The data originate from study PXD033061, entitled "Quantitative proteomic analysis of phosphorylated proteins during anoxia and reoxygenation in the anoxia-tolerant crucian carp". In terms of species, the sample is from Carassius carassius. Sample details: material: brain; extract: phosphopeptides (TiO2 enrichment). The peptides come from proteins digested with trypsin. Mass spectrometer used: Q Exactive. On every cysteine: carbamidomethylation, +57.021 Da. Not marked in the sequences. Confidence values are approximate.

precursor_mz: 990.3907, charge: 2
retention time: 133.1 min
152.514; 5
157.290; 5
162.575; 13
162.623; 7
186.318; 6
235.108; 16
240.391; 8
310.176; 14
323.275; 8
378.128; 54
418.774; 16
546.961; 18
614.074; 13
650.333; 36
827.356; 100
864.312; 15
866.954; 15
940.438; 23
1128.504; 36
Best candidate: DFDMNNDGMISWDEYK [probable, 90%]
Theoretical neutral mass: 1978.7713 Da
Precursor error: -2.3 ppm
Explained intensity: 59%
Order not fixed by the main ion series: D1-D3, M4-D7, G8-M9, S11-E14, Y15-K16
Matched peaks: 310.176 y(2), 827.356 y(6), 940.438 y(7), 1128.504 y(9), 378.128 b(3), 235.108 a(2)